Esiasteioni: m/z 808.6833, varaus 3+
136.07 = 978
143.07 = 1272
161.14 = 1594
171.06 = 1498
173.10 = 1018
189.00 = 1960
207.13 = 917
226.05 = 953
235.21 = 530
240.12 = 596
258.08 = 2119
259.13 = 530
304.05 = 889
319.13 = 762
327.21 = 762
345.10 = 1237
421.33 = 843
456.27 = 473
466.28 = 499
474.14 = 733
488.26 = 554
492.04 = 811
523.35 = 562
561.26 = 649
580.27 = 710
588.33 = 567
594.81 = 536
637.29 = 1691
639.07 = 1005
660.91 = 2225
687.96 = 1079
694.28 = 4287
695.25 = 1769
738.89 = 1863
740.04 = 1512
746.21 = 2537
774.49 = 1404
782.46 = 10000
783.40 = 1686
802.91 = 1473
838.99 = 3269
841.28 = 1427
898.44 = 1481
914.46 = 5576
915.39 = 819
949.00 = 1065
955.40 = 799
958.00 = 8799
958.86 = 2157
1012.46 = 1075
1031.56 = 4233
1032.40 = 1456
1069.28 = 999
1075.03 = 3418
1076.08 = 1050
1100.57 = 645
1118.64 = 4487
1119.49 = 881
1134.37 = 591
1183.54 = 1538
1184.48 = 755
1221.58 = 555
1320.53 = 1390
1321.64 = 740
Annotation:
161.14 a2
171.06 b2-H2O
189.00 b2
258.08 b3-H2O
319.13 y3
345.10 b4-H2O
421.33 y9²⁺
466.28 y4
523.35 y5
580.27 y6
637.29 y7
639.07 y21³⁺
660.91 y16²⁺
687.96 y22³⁺
694.28 y8
695.25 y8 iso1
738.89 y17²⁺
746.21 y24³⁺
782.46 y18²⁺
802.91 p-H2O³⁺
838.99 y19²⁺
841.28 y9
898.44 y10
914.46 y20²⁺
949.00 y21-H2O²⁺
955.40 y11
958.00 y21²⁺
1012.46 y12
1031.56 y22²⁺
1075.03 y23²⁺
1118.64 y24²⁺
1183.54 y15
1184.48 y15 iso1
1320.53 y16
1321.64 y16 iso1
Shortlist:
- STSSFSC(+47.98)LSRHGGGGGGFGGGGFGSR (fairly high)
Modified residues: trioxidation on C7 | Theoretical neutral mass: 2423.0309 Da | Backbone bonds with an ion: 20 of 25 | Observed mass: 2423.028 Da | Residues whose order the peaks leave open: S1-T2, G24-R26

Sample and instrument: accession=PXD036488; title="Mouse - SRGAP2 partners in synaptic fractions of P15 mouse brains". The sample comes from Mus musculus. Recorded for this sample: strain: Swiss; material: brain synaptic membrane fraction; time: postnatal day 15; extract: co-immunoprecipitation, on-bead tryptic digest. The peptides result from digestion with trypsin. Recorded with HCD fragmentation (instrument: Orbitrap Fusion). Expect fragment mass errors of up to 0.5 m/z.